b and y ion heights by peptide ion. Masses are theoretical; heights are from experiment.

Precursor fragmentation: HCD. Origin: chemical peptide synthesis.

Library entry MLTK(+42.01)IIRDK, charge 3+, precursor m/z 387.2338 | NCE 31
[147.113, 0.10] "y1";[245.132, 0.05] "b2";[262.140, 0.05] "y2";[322.708, 0.01] "y5^2";
[407.761, 0.29] "y6^2";[418.241, 0.21] "y3";[449.781, 0.01] "b7^2";[458.285, 0.47] "y7^2";
[514.827, 0.12] "y8^2";[531.325, 0.51] "y4";[644.409, 1.00] "y5";[814.515, 0.35] "y6";
[898.554, 0.01] "b7";[915.562, 0.15] "y7"

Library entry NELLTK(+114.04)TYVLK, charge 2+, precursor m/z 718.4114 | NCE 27
[147.113, 0.16] "y1";[244.093, 1.00] "b2";[260.197, 0.24] "y2";[357.177, 0.99] "b3";
[359.265, 0.11] "y3";[470.261, 0.15] "b4";[483.785, 0.09] "y7^2";[522.329, 0.15] "y4";
[540.327, 0.12] "y8^2";[571.309, 0.06] "b5";[596.869, 0.28] "y9^2";[623.376, 0.25] "y5";
[661.390, 0.24] "y10^2";[813.446, 0.03] "b6";[865.514, 0.31] "y6";[914.494, 0.02] "b7";
[966.562, 0.99] "y7";[1077.557, 0.02] "b8";[1079.646, 0.82] "y8";[1176.626, 0.05] "b9";
[1192.730, 0.39] "y9";[1289.710, 0.04] "b10"

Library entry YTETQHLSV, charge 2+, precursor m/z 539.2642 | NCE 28
[118.086, 0.09] "y1";[205.118, 0.28] "y2";[265.118, 0.57] "b2";[318.202, 0.02] "y3";
[380.667, 0.06] "b6^2";[394.161, 0.04] "b3";[407.209, 0.02] "y7^2";[437.209, 0.04] "b7^2";
[455.261, 0.25] "y4";[457.733, 0.06] "y8^2";[480.725, 0.06] "b8^2";[495.209, 0.03] "b4";
[583.320, 0.09] "y5";[623.267, 0.03] "b5";[684.367, 0.38] "y6";[760.326, 0.13] "b6";
[813.410, 1.00] "y7";[873.410, 0.12] "b7";[914.458, 0.66] "y8";[960.442, 0.07] "b8"

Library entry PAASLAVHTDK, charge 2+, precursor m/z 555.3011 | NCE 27
[147.113, 0.11] "y1";[169.097, 0.69] "b2";[240.134, 0.46] "b3";[262.140, 0.07] "y2";
[327.166, 0.21] "b4";[363.187, 0.20] "y3";[435.738, 0.02] "y8^2";[440.250, 0.11] "b5";
[471.256, 0.16] "y9^2";[482.248, 0.20] "b10^2";[500.246, 0.28] "y4";[506.775, 0.22] "y10^2";
[511.287, 0.12] "b6";[599.315, 0.20] "y5";[610.356, 0.08] "b7";[670.352, 0.52] "y6";
[747.415, 0.11] "b8";[783.436, 0.25] "y7";[848.462, 0.06] "b9";[870.468, 0.55] "y8";
[941.505, 1.00] "y9";[963.489, 0.09] "b10";[1012.542, 0.51] "y10"

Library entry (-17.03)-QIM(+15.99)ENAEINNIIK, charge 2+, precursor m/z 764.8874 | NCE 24
[147.113, 0.45] "y1";[260.197, 0.41] "y2";[372.159, 1.00] "b3";[373.281, 0.10] "y3";
[487.324, 0.17] "y4";[501.201, 0.27] "b4";[601.367, 0.55] "y5";[615.244, 0.23] "b5";
[652.829, 0.16] "y11^2";[686.281, 0.73] "b6";[714.451, 0.54] "y6";[815.324, 0.21] "b7";
[843.493, 0.72] "y7";[914.531, 0.54] "y8";[928.408, 0.08] "b8";[1028.573, 0.39] "y9";
[1157.616, 0.28] "y10";[1269.578, 0.17] "b11"

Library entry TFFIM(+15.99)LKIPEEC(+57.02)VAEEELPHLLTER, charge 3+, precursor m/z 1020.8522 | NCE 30
[175.119, 0.17] "y1";[249.123, 0.23] "b2";[304.162, 0.05] "y2";[384.722, 0.06] "y6^2";
[396.192, 0.23] "b3";[405.209, 0.12] "y3";[433.248, 0.25] "y7^2";[509.276, 0.08] "b4";
[518.293, 0.13] "y4";[618.833, 0.07] "y10^2";[631.377, 0.13] "y5";[656.311, 0.04] "b5";
[718.873, 0.05] "y12^2";[763.375, 0.07] "b12^2";[768.436, 0.07] "y6";[769.395, 0.06] "b6";
[812.909, 0.04] "b13^2";[848.422, 0.12] "y14^2";[865.489, 1.00] "y7";[897.490, 0.05] "b7";
[912.943, 0.06] "y15^2";[978.573, 0.20] "y8";[1010.574, 0.30] "b8";[1025.991, 0.34] "y17^2";
[1082.533, 0.12] "y18^2";[1107.616, 0.16] "y9";[1146.581, 0.07] "y19^2";[1147.060, 0.05] "b19^2";
[1203.123, 0.04] "y20^2";[1236.658, 0.22] "y10";[1365.701, 0.18] "y11";[1436.738, 0.24] "y12";
[1695.837, 0.04] "y14"

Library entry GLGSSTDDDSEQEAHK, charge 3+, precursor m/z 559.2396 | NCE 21
[171.113, 0.14] "b2";[228.134, 0.03] "b3";[315.166, 0.02] "b4";[587.236, 0.02] "y10^2";
[637.760, 0.05] "y11^2";[681.276, 0.13] "y12^2";[724.792, 0.09] "y13^2";[753.303, 1.00] "y14^2"

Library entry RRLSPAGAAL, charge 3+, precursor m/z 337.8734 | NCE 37
[132.102, 0.79] "y1";[157.108, 0.07] "b2^2";[203.139, 0.09] "y2";[257.166, 0.21] "b4^2";
[274.176, 0.03] "y3";[305.693, 0.06] "b5^2";[313.210, 0.03] "b2";[341.211, 0.39] "b6^2";
[369.722, 1.00] "b7^2";[405.241, 0.10] "b8^2";[426.294, 0.03] "b3";[610.378, 0.04] "b5";
[681.415, 0.04] "b6";[738.437, 0.40] "b7";[809.474, 0.05] "b8"

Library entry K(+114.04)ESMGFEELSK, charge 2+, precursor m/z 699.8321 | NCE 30
[147.113, 0.11] "y1";[234.145, 0.32] "y2";[347.229, 0.15] "y3";[372.188, 0.29] "b2";
[459.220, 0.13] "b3";[476.271, 0.14] "y4";[526.721, 0.02] "b8^2";[590.260, 0.09] "b4";
[605.314, 0.11] "y5";[647.282, 0.04] "b5";[752.383, 0.09] "y6";[794.350, 0.07] "b6";
[809.404, 0.39] "y7";[923.393, 0.07] "b7";[940.444, 0.22] "y8";[1027.476, 1.00] "y9";
[1052.435, 0.10] "b8";[1156.519, 0.25] "y10";[1165.519, 0.07] "b9";[1252.551, 0.03] "b10"

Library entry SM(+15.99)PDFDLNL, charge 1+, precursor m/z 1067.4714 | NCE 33
[235.075, 1.00] "b2";[246.145, 0.14] "y2";[447.154, 0.16] "b4";[594.223, 0.11] "b5";
[709.250, 0.12] "b6";[736.351, 0.06] "y6";[822.334, 0.07] "b7";[833.404, 0.45] "y7"

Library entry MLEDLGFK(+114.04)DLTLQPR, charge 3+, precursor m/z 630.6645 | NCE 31
[175.119, 0.07] "y1";[245.132, 0.46] "b2";[272.172, 0.72] "y2";[374.174, 0.13] "b3";
[400.230, 0.38] "y3";[489.201, 0.12] "b4";[513.314, 0.45] "y4";[542.809, 0.18] "y8^2";
[602.285, 0.06] "b5";[614.362, 1.00] "y5";[616.343, 0.20] "y9^2";[644.854, 0.29] "y10^2";
[659.307, 0.05] "b6";[701.396, 0.29] "y11^2";[727.446, 0.36] "y6";[758.910, 0.15] "y12^2";
[823.431, 0.37] "y13^2";[842.473, 0.81] "y7";[879.973, 0.15] "y14^2";[1084.611, 0.24] "y8";
[1231.679, 0.08] "y9";[1288.701, 0.16] "y10"

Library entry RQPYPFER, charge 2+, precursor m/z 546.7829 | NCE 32
[175.119, 1.00] "y1";[273.145, 0.12] "b4^2";[274.645, 0.02] "y4^2";[285.167, 0.28] "b2";
[304.162, 0.04] "y2";[321.672, 0.10] "b5^2";[404.703, 0.02] "y6^2";[451.230, 0.02] "y3";
[459.727, 0.08] "b7^2";[545.283, 0.59] "b4";[548.283, 0.23] "y4";[642.336, 0.02] "b5";
[711.346, 0.05] "y5";[789.404, 0.21] "b6";[808.399, 0.77] "y6";[918.447, 0.50] "b7";
[936.457, 0.35] "y7"

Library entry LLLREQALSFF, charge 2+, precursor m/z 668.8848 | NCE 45
[166.086, 0.93] "y1";[227.175, 1.00] "b2";[313.155, 0.27] "y2";[340.259, 0.09] "b3";
[496.361, 0.42] "b4";[625.403, 0.40] "b5";[753.462, 0.74] "b6";[824.499, 0.87] "b7";
[937.583, 0.17] "b8";[1024.615, 0.09] "b9";[1110.594, 0.04] "y9"